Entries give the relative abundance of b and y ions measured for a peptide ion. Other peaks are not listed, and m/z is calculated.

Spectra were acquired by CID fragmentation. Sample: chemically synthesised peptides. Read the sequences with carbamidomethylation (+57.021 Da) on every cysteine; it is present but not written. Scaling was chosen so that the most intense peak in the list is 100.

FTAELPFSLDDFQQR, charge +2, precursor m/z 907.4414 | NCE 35
431.236 4 y_3
449.203 3 b_4
562.287 10 b_5
578.305 4 y_4
626.801 9 y_10++
683.344 8 y_11++
693.331 6 y_5
783.383 3 y_13++
806.408 3 b_7
808.358 10 y_6
893.440 1 b_8
921.442 6 y_7
1006.524 3 b_9
1008.474 11 y_8
1121.551 2 b_10
1155.543 3 y_9
1236.578 2 b_11
1252.596 100 y_10
1365.680 7 y_11
1383.647 1 b_12
1494.722 1 y_12

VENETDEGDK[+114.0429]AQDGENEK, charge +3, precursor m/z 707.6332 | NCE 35
229.118 6 b_2
343.161 2 b_3
390.198 1 y_3
410.178 2 y_7++
472.204 4 b_4
519.241 1 y_4
566.765 6 y_9++
573.251 2 b_5
576.262 7 y_5
616.257 2 b_10++
624.279 3 y_10++
651.776 3 b_11++
652.789 9 y_11++
688.278 4 b_6
691.289 29 y_6
717.311 3 y_12++
773.319 2 b_13++
774.824 10 y_13++
801.829 2 b_14++
817.321 3 b_7
819.348 7 y_7
825.348 26 y_14++
890.385 18 y_8
946.891 100 y_16++
987.893 2 b_17++
989.369 2 b_9
1011.412 10 y_17++
1132.523 1 y_9
1231.507 1 b_10
1302.544 1 b_11

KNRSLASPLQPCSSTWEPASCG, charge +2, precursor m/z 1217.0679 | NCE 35
491.192 28 y_5
599.362 3 b_5
620.234 3 y_6
670.399 8 b_6
720.375 3 b_13++
757.432 7 b_7
806.314 2 y_7
814.415 1 b_15++
854.484 2 b_8
907.361 4 y_8
967.568 21 b_9
971.976 14 b_17++
994.393 3 y_9
1020.502 4 b_18++
1056.021 12 b_19++
1081.426 4 y_10
1095.627 100 b_10
1099.537 10 b_20++
1153.020 47 y_21++
1179.552 13 b_21++
1192.680 5 b_11
1338.509 57 y_12
1439.742 2 b_13
1466.568 3 y_13
1526.774 2 b_14
1627.822 3 b_15
1676.704 14 y_15
1763.736 6 y_16
1813.901 11 b_16
1834.773 2 y_17
1942.944 44 b_17